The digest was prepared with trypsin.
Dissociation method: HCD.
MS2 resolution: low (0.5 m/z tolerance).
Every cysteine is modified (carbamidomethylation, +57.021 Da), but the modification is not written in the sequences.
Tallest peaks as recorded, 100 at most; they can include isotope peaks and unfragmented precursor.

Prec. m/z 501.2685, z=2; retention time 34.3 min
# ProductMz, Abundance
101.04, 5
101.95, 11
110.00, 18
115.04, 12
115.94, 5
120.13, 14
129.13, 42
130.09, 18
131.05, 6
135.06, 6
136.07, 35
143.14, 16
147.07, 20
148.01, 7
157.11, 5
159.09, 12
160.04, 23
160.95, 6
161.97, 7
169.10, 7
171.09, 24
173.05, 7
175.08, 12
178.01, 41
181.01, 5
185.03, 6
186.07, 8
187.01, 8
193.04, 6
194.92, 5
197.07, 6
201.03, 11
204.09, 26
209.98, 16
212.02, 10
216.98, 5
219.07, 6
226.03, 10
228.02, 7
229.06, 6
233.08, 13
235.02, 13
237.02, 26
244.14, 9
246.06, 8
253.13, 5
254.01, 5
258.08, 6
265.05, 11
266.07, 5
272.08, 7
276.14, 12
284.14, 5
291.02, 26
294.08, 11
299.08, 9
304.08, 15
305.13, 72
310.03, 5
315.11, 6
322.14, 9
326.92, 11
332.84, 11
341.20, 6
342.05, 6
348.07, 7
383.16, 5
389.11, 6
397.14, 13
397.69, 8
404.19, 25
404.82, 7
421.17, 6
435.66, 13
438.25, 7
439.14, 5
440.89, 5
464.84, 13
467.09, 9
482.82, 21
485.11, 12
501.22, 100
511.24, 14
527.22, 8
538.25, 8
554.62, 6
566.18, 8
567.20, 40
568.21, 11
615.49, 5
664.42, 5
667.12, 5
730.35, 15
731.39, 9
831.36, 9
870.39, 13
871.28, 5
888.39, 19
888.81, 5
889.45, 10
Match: LGTYYVTGK
Reliability: secure
Modified residues: none; Elemental formula: C47H72N10O14; Precursor error: -0.5 ppm
Assignments:
ion	m/z
y1	147.07
y2	204.09
y3	305.13
y4	404.19
y5	567.20
y5(2+)	284.14
y6	730.35
y7	831.36
y8	888.39
b2	171.09
b3	272.08
y1-18	129.13
y2-18	186.07
y8-18	870.39
a2	143.14
a3	244.14
imm(Y)	136.07
y5+i	568.21
y6+i	731.39